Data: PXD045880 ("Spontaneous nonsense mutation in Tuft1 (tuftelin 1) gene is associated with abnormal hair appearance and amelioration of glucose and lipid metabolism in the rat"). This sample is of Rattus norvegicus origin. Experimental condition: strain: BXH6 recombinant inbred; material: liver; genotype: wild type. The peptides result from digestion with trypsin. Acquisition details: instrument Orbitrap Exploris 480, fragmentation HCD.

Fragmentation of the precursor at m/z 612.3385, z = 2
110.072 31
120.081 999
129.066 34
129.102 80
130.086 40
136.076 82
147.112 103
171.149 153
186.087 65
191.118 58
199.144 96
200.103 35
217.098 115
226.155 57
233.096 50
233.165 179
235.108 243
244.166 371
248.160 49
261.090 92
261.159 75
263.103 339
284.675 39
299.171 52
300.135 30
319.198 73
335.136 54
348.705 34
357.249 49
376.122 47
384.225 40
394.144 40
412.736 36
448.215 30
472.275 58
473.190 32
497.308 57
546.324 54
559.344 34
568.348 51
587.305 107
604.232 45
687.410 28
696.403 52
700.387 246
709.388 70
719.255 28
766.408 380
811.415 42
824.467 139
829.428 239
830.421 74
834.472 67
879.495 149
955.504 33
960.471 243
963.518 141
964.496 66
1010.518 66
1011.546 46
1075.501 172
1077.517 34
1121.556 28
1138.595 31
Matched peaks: imm(F) at 120.081; a2 at 233.165; y8 at 963.518; y1 at 147.112; y1-H2O at 129.102; b2 at 261.159; y7 at 834.472; y1-NH3 at 130.086; y5 at 559.344; y6 at 687.410
Peptide matches:
1. FLEFQAEVLK 99%
Share of listed intensity explained: 26% | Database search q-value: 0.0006 | Species: Rattus norvegicus | Observed mass: 1222.662 Da
Probably mixed in: FDMELDDLPK [z=2] - y2 at 244.166; b2 at 263.103; y3 at 357.249; b3 at 394.144; y4 at 472.275; y5 at 587.305; y6 at 700.387; y7 at 829.428; y8 at 960.471; y9 at 1075.501